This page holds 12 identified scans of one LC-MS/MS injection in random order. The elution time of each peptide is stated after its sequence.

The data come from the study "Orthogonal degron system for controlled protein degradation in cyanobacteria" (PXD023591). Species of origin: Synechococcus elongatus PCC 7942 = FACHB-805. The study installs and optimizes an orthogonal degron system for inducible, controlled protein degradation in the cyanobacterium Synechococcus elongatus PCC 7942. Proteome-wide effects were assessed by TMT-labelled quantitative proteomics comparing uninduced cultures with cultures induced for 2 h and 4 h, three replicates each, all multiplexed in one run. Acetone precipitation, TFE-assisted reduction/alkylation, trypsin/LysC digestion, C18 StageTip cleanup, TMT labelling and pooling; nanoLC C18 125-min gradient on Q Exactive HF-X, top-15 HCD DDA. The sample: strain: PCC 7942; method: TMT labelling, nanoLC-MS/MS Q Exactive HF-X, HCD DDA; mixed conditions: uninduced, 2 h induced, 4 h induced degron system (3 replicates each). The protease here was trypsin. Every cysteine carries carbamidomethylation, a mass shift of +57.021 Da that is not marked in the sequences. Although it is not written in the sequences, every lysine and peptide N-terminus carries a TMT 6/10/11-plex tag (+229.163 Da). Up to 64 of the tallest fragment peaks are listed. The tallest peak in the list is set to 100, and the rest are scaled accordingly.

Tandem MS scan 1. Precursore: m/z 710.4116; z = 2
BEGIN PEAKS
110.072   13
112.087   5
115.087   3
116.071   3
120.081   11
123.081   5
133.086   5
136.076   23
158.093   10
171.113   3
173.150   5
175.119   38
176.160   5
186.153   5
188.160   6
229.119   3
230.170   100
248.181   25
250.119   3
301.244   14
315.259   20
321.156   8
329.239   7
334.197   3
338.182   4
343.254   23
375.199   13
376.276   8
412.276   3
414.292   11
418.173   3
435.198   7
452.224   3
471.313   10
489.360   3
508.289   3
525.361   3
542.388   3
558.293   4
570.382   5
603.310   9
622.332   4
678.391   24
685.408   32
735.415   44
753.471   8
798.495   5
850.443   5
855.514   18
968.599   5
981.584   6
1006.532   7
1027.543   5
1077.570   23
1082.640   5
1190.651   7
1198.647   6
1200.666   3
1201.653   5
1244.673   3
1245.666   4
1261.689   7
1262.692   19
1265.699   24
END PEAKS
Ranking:
#1 IAGVDLGLNYR: secure, 99%
Marked peaks: 112.087 -> immonium R-NH3, 136.076 -> immonium Y, 158.093 -> y1-NH3, 171.113 -> LG internal, 175.119 -> y1, 229.119 -> DL internal, 230.170 -> tag ion, 315.259 -> a1, 321.156 -> y2-NH3, 338.182 -> y2, 343.254 -> b1, 414.292 -> b2, 435.198 -> y3-NH3, 452.224 -> y3, 471.313 -> b3, 542.388 -> a4, 570.382 -> b4, 622.332 -> y5, 685.408 -> b5, 735.415 -> y6, 798.495 -> b6, 850.443 -> y7, 855.514 -> b7, 968.599 -> b8, 1006.532 -> y9, 1077.570 -> y10, 1082.640 -> b9
RT (min): 66.7

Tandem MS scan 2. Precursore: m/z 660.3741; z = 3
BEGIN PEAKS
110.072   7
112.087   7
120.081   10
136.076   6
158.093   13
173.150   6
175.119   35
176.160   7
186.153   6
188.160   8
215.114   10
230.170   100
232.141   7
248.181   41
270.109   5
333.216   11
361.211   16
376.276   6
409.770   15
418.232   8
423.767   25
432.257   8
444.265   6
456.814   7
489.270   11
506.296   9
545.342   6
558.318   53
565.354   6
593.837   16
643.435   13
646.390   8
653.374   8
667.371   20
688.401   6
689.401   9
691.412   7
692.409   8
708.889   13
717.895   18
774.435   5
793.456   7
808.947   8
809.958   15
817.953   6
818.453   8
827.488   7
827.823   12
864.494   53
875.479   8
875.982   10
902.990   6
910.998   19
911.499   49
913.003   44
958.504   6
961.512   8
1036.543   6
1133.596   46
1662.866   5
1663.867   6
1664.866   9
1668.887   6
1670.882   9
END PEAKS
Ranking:
#1 MGAKPGDAFTISLGR: secure, 99%
Marked peaks: 112.087 -> immonium R-NH3, 120.081 -> immonium F, 158.093 -> y1-NH3, 175.119 -> y1, 215.114 -> y2-NH3, 230.170 -> tag ion, 232.141 -> y2, 270.109 -> PGD internal, 333.216 -> a1, 361.211 -> b1, 418.232 -> b2, 423.767 -> b4++, 432.257 -> y4, 489.270 -> b3, 545.342 -> y5, 558.318 -> b7++, 593.837 -> b8++, 646.390 -> y6, 667.371 -> b9++, 708.889 -> b10-H2O++, 717.895 -> b10++, 774.435 -> b11++, 793.456 -> y7, 808.947 -> b12-H2O++, 809.958 -> y14++, 817.953 -> b12++, 818.453 -> b12++ 13C, 864.494 -> y8, 961.512 -> y9-H2O, 1036.543 -> y10, 1133.596 -> y11
RT (min): 58.3

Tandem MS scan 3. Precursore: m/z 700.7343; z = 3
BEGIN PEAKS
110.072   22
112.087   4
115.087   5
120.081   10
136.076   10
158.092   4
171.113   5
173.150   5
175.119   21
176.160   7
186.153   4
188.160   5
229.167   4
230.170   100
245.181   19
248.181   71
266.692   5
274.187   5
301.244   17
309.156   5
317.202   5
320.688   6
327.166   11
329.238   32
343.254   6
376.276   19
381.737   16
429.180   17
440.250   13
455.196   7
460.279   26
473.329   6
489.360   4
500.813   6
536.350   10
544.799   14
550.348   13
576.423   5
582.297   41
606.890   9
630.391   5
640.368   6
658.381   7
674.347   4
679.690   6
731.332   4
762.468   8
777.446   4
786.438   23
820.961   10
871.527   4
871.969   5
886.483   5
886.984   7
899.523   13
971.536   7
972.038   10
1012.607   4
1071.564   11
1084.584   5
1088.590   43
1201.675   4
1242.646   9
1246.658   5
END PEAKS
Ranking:
#1 VMPTQLIPNDTERK: secure, 99%
Marked peaks: 112.087 -> immonium R-NH3, 230.170 -> tag ion, 266.692 -> y2++, 301.244 -> a1, 309.156 -> PTQ-H2O internal, 327.166 -> PTQ internal, 329.238 -> b1, 376.276 -> y1, 381.737 -> y4++, 440.250 -> PTQL internal, 460.279 -> b2, 544.799 -> y7++, 640.368 -> b4-H2O, 658.381 -> b4, 762.468 -> y4, 786.438 -> b5, 820.961 -> y12++, 871.527 -> a6, 886.483 -> y13++, 886.984 -> y13++ 13C, 899.523 -> b6, 1012.607 -> b7, 1071.564 -> y7-NH3, 1088.590 -> y7, 1201.675 -> y8
RT (min): 53.2

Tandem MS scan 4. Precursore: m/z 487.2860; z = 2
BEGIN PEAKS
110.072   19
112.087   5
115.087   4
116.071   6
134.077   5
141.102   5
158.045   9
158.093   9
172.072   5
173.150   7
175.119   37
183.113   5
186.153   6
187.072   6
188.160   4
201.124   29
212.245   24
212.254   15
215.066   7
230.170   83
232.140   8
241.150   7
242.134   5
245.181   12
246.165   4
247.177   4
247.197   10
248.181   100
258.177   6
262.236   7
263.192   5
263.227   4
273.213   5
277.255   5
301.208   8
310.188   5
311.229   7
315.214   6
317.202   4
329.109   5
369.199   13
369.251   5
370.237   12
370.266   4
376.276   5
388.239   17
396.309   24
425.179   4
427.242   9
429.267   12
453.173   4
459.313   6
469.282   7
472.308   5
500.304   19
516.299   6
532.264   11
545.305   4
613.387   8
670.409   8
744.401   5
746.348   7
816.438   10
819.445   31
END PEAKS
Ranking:
#1 AQAIGER: secure, 99%
Marked peaks: 112.087 -> immonium R-NH3, 158.093 -> y1-NH3, 175.119 -> y1, 230.170 -> tag ion, 273.213 -> a1, 301.208 -> b1, 429.267 -> b2, 472.308 -> a3, 500.304 -> b3, 545.305 -> y5, 613.387 -> b4, 670.409 -> b5
RT (min): 18.0

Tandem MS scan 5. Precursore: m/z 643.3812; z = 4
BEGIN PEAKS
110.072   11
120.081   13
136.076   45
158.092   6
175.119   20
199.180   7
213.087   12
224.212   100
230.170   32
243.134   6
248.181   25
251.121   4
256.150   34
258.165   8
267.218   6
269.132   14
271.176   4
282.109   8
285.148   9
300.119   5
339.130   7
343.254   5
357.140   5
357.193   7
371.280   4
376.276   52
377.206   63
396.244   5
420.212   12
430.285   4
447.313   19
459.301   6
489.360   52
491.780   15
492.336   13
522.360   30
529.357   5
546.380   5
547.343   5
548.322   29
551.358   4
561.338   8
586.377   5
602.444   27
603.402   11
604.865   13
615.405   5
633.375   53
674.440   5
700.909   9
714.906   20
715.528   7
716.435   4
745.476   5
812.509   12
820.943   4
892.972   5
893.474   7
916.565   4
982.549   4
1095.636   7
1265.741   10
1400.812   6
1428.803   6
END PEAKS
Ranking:
#1 DRPDAVVLIGYPDSGALILK: secure, 99%
Marked peaks: 136.076 -> immonium Y, 230.170 -> tag ion, 282.109 -> PDS-H2O internal, 300.119 -> PDS internal, 357.140 -> PDSG internal, 357.193 -> b4++, 376.276 -> y1, 489.360 -> y2, 491.780 -> b7++, 548.322 -> b8++, 602.444 -> y3, 604.865 -> b9++, 633.375 -> b10++, 714.906 -> b11++, 715.528 -> y4, 820.943 -> b13++, 892.972 -> b15++, 893.474 -> b15++ 13C, 982.549 -> b7, 1095.636 -> b8, 1265.741 -> b10, 1400.812 -> a11, 1428.803 -> b11
RT (min): 81.3

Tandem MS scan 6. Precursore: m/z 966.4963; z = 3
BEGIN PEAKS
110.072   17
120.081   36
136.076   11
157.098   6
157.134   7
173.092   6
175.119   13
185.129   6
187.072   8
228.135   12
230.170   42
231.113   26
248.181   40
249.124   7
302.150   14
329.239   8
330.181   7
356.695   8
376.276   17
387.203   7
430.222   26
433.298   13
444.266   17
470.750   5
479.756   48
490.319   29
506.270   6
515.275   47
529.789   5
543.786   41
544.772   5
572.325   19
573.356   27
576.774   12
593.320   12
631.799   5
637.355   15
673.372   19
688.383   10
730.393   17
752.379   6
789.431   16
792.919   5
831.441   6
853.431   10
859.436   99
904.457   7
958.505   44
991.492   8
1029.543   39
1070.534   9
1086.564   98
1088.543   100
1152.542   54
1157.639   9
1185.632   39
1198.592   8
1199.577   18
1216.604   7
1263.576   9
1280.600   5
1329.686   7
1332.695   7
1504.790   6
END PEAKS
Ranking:
#1 VDGATGEVAGVFTAIQPSDTDM[+15.9949]GGK: secure, 99%
Marked peaks: 120.081 -> immonium F, 157.098 -> GV internal, 157.134 -> AI-CO internal, 173.092 -> AT internal, 185.129 -> AI internal, 187.072 -> GE internal, 228.135 -> VAG internal, 230.170 -> tag ion, 231.113 -> FT-H2O internal, 249.124 -> FT internal, 329.239 -> b1, 376.276 -> y1, 433.298 -> y2, 444.266 -> b2, 490.319 -> y3, 544.772 -> y9-CH4SO++, 572.325 -> b4, 573.356 -> y4-CH4SO, 576.774 -> y9++, 631.799 -> y10-H2O++, 637.355 -> y4, 673.372 -> b5, 688.383 -> y5-CH4SO, 730.393 -> b6, 752.379 -> y5, 789.431 -> y6-CH4SO, 831.441 -> a7, 853.431 -> y6, 859.436 -> b7, 904.457 -> y7-CH4SO, 958.505 -> b8, 991.492 -> y8-CH4SO, 1029.543 -> b9, 1086.564 -> b10, 1088.543 -> y9-CH4SO, 1152.542 -> y9, 1157.639 -> a11, 1185.632 -> b11, 1216.604 -> y10-CH4SO, 1263.576 -> y10-NH3, 1280.600 -> y10, 1329.686 -> y11-CH4SO, 1332.695 -> b12, 1504.790 -> b14
RT (min): 78.8

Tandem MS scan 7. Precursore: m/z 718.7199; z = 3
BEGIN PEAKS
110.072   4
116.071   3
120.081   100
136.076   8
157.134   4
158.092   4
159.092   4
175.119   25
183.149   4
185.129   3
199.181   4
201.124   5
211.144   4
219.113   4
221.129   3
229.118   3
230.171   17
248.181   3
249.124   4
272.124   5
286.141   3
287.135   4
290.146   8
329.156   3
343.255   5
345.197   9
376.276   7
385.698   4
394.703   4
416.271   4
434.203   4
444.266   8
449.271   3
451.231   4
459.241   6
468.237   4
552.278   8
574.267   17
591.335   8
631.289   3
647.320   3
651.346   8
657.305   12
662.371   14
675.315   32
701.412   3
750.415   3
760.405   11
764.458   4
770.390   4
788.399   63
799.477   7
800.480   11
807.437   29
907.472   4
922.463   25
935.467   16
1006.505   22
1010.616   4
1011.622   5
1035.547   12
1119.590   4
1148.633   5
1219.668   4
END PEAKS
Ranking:
#1 GGDDTLFALIDGVVTFER: secure, 99%
Marked peaks: 120.081 -> immonium F, 157.134 -> AL-CO internal, 158.092 -> y1-NH3, 175.119 -> y1, 185.129 -> AL internal, 201.124 -> VT internal, 219.113 -> FA internal, 221.129 -> TF-CO internal, 229.118 -> ID internal, 230.171 -> tag ion, 249.124 -> TF internal, 272.124 -> DGV internal, 286.141 -> IDG internal, 287.135 -> y2-NH3, 434.203 -> y3-NH3, 451.231 -> y3, 459.241 -> b3, 552.278 -> y4, 574.267 -> b4, 647.320 -> a5, 651.346 -> y5, 657.305 -> b5-H2O, 675.315 -> b5, 750.415 -> y6, 760.405 -> a6, 770.390 -> b6-H2O, 788.399 -> b6, 807.437 -> y7, 907.472 -> a7, 922.463 -> y8, 935.467 -> b7, 1006.505 -> b8, 1035.547 -> y9, 1119.590 -> b9, 1148.633 -> y10, 1219.668 -> y11
RT (min): 121.4

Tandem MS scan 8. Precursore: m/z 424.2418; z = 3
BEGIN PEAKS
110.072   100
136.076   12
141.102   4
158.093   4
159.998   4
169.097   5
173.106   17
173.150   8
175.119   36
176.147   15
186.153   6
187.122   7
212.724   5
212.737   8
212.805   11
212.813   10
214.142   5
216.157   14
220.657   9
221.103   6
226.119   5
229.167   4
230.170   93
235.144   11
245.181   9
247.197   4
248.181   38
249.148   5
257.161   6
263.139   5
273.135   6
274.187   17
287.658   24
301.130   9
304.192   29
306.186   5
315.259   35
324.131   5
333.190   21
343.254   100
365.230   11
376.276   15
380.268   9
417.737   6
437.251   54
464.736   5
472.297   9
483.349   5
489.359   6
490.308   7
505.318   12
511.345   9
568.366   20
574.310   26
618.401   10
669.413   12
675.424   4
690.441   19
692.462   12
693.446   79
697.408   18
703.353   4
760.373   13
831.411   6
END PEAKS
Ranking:
#1 IPAGEHYVR: secure, 99%
Marked peaks: 110.072 -> immonium H, 136.076 -> immonium Y, 141.102 -> PA-CO internal, 158.093 -> y1-NH3, 169.097 -> PA internal, 175.119 -> y1, 226.119 -> PAG internal, 230.170 -> tag ion, 235.144 -> YV-CO internal, 257.161 -> y2-NH3, 263.139 -> YV internal, 273.135 -> HY-CO internal, 274.187 -> y2, 287.658 -> y4++, 301.130 -> HY internal, 315.259 -> a1, 324.131 -> GEH internal, 343.254 -> b1, 417.737 -> b6++, 437.251 -> y3, 464.736 -> y8++, 483.349 -> a3, 511.345 -> b3, 568.366 -> b4, 574.310 -> y4, 669.413 -> a5, 697.408 -> b5, 703.353 -> y5, 760.373 -> y6, 831.411 -> y7
RT (min): 25.0

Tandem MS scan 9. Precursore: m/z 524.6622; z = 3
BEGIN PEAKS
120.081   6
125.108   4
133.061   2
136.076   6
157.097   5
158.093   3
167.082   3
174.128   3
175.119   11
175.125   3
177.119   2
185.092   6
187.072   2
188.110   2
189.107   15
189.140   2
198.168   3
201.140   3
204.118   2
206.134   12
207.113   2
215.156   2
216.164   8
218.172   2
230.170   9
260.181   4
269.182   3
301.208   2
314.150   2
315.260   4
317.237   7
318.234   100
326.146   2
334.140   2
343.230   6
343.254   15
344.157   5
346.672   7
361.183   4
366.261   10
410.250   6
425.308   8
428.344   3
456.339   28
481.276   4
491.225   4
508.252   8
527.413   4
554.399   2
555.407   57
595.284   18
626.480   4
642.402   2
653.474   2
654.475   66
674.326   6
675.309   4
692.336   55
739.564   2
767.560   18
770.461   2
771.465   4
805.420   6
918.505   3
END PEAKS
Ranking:
#1 LIVVILPSFGER: secure, 99%
Marked peaks: 120.081 -> immonium F, 157.097 -> PS-CO internal, 158.093 -> y1-NH3, 167.082 -> PS-H2O internal, 175.119 -> y1, 185.092 -> PS internal, 187.072 -> GE internal, 230.170 -> tag ion, 315.260 -> a1, 334.140 -> FGE internal, 343.254 -> b1, 344.157 -> y3-NH3, 346.672 -> y6++, 361.183 -> y3, 428.344 -> a2, 456.339 -> b2, 491.225 -> y4-NH3, 508.252 -> y4, 527.413 -> a3, 555.407 -> b3, 595.284 -> y5, 626.480 -> a4, 654.475 -> b4, 674.326 -> y6-H2O, 675.309 -> y6-NH3, 692.336 -> y6, 739.564 -> a5, 767.560 -> b5, 805.420 -> y7, 918.505 -> y8
RT (min): 94.7

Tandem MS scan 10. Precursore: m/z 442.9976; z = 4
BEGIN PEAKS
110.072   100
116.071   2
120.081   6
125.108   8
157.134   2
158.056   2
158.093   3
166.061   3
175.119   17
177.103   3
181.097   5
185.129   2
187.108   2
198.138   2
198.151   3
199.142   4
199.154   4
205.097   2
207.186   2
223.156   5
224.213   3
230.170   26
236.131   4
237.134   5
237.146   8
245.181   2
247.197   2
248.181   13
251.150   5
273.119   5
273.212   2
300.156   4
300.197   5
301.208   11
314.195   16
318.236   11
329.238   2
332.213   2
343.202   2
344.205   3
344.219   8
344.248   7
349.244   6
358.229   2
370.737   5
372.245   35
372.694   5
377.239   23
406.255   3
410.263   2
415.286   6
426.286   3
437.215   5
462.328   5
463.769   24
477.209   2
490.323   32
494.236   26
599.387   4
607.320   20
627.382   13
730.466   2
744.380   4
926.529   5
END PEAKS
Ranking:
#1 FLHLADVHLGFDR: secure, 99%
Marked peaks: 110.072 -> immonium H, 120.081 -> immonium F, 157.134 -> LA-CO internal, 158.093 -> y1-NH3, 175.119 -> y1, 177.103 -> GF-CO internal, 185.129 -> LA internal, 205.097 -> GF internal, 223.156 -> LH-CO internal, 230.170 -> tag ion, 237.134 -> VH internal, 251.150 -> LH internal, 273.119 -> y2-NH3, 300.156 -> LAD internal, 314.195 -> b3++, 349.244 -> a1, 370.737 -> b4++, 372.694 -> y6++, 377.239 -> b1, 406.255 -> b5++, 437.215 -> y3, 462.328 -> a2, 463.769 -> b6++, 477.209 -> y4-NH3, 490.323 -> b2, 494.236 -> y4, 599.387 -> a3, 607.320 -> y5, 627.382 -> b3, 744.380 -> y6, 926.529 -> b6
RT (min): 64.9

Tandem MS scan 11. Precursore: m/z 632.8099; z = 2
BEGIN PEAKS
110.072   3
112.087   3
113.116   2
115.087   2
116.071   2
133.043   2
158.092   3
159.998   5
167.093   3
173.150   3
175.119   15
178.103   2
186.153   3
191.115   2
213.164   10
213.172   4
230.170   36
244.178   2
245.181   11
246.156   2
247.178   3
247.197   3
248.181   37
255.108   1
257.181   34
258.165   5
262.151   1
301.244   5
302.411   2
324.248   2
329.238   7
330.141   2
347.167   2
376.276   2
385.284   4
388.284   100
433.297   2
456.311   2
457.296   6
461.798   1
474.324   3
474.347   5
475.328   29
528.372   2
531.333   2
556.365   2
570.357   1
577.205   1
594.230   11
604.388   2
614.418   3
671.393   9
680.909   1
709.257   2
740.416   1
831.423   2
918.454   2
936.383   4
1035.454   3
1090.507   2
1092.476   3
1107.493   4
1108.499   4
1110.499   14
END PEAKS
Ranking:
#1 VQVDCSGDR: secure, 99%
Marked peaks: 112.087 -> immonium R-NH3, 133.043 -> immonium C(cam), 158.092 -> y1-NH3, 175.119 -> y1, 230.170 -> tag ion, 301.244 -> a1, 329.238 -> b1, 330.141 -> y3-NH3, 347.167 -> y3, 457.296 -> b2, 528.372 -> a3, 556.365 -> b3, 577.205 -> y5-NH3, 594.230 -> y5, 671.393 -> b4, 709.257 -> y6, 831.423 -> b5, 918.454 -> b6, 936.383 -> y8, 1090.507 -> b8
RT (min): 22.9

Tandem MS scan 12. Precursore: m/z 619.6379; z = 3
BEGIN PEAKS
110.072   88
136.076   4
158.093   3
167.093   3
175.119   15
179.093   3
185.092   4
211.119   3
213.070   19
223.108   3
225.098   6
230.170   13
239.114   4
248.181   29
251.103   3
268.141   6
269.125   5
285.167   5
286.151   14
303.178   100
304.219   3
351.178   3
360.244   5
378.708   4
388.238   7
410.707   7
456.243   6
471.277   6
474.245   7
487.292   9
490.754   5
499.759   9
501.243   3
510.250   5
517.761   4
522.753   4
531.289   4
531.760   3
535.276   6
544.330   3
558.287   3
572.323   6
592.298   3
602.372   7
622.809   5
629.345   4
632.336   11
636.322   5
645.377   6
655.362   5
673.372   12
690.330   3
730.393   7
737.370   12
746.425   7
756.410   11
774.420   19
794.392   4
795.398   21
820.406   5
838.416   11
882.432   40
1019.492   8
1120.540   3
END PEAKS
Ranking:
#1 GTM[+15.9949]TTTHSYTLDQR: secure, 99%
Marked peaks: 110.072 -> immonium H, 136.076 -> immonium Y, 158.093 -> y1-NH3, 175.119 -> y1, 211.119 -> TH-CO internal, 223.108 -> SY-CO internal, 225.098 -> HS internal, 230.170 -> tag ion, 239.114 -> TH internal, 251.103 -> SY internal, 285.167 -> y2-H2O, 286.151 -> y2-NH3, 303.178 -> y2, 360.244 -> a2, 388.238 -> b2, 471.277 -> b3-CH4SO, 501.243 -> y8-H2O++, 510.250 -> y8++, 522.753 -> b8-H2O++, 531.289 -> y4, 531.760 -> b8++, 535.276 -> b3, 572.323 -> b4-CH4SO, 632.336 -> y5, 636.322 -> b4, 673.372 -> b5-CH4SO, 737.370 -> b5, 774.420 -> b6-CH4SO, 795.398 -> y6, 820.406 -> b6-H2O, 838.416 -> b6, 882.432 -> y7, 1019.492 -> y8, 1120.540 -> y9
RT (min): 20.5